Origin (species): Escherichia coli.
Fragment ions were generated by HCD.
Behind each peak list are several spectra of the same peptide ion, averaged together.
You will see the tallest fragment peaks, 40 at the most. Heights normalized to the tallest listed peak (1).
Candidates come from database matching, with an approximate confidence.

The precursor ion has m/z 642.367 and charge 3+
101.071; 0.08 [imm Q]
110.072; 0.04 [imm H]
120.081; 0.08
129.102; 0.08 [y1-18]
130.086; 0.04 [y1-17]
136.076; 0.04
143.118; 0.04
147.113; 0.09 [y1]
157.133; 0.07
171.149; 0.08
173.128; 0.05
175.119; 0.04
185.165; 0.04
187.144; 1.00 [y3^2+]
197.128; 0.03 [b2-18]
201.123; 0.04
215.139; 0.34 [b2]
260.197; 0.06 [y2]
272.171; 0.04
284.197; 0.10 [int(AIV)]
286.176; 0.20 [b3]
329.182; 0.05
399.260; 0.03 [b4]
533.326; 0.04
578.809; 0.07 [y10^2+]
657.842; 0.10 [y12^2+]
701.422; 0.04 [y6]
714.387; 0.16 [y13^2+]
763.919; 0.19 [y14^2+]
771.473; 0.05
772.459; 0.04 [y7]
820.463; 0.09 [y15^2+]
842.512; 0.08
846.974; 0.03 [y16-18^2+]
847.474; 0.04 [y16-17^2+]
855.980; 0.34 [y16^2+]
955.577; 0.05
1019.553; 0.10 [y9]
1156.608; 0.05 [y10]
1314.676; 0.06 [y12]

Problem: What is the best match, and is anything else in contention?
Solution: TIAIVIGTHGW[Trp->Kynurenin]AAEQLLK
P(correct): 0.99

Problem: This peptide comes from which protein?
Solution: PTS system mannose-specific EIIAB component (manX, P69797), residues 2 to 19.

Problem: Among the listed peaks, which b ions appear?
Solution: b2, b3 and b4.

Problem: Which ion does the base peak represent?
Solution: The ion observed at m/z 187.144 is y3^2+. It represents the last 3 residues (LLK), charge 2+.

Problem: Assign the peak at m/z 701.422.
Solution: The identity of the m/z 701.422 peak is y6: the last 6 residues (AEQLLK), charge 1+.